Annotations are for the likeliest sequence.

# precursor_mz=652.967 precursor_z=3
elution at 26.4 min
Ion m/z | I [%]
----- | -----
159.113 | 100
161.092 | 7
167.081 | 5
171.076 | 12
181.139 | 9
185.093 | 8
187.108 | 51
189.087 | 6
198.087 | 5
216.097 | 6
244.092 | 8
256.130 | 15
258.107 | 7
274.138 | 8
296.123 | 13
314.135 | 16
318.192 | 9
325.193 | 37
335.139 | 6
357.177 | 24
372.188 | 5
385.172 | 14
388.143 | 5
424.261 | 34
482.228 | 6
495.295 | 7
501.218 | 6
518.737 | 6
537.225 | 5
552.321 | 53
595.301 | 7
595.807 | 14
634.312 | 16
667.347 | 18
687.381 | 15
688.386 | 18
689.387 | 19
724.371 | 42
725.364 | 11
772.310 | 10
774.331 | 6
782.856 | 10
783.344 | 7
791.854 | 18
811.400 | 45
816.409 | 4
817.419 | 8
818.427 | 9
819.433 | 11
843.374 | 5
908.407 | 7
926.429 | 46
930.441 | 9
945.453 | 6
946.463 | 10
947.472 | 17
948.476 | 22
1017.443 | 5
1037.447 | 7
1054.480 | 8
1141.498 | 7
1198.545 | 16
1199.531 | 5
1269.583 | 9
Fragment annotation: 159.113 (a2); 161.092 (internal ST-CO); 167.081 (internal PS-H2O); 171.076 (internal ST-H2O); 181.139 (y1); 185.093 (internal PS); 187.108 (b2); 189.087 (internal ST); 198.087 (internal SQ-H2O); 216.097 (internal SQ); 244.092 (internal QD); 256.130 (b3-H2O); 258.107 (internal EAG); 274.138 (b3); 296.123 (internal PSE-H2O); 314.135 (internal PSE); 325.193 (y3); 357.177 (b4-H2O); 385.172 (internal PSEA); 388.143 (internal GSQD); 424.261 (y4); 495.295 (y5); 518.737 (y11-H2O^2); 552.321 (y6); 667.347 (y7); 724.371 (y8); 782.856 (y17-H2O^2); 783.344 (y17-NH3^2); 791.854 (y17^2); 811.400 (y9); 908.407 (y10-H2O); 926.429 (y10); 1037.447 (y11-NH3); 1054.480 (y11); 1198.545 (y13); 1269.583 (y14)
Best hit: SVSTPSEAGSQDSGDGAVGSR(+6), probability 99%
Modifications: a heavy SILAC label on R21 | Elemental formula: C69[13C]6H123N25O36 | Calculated mass: 1955.8764 Da | Backbone bonds with an ion: 15 of 20 | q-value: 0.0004 | Precursor neutral mass: 1955.879 Da

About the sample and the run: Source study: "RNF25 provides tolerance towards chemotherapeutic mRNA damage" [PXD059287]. The sample originates from Homo sapiens. Experimental condition: strain: HAP1; material: cells; dose: 5 µM; time: 4 hours; extract: diGly (ubiquitin remnant) peptide enrichment. Proteins were digested with trypsin. Recorded with HCD fragmentation (instrument: Q Exactive Plus).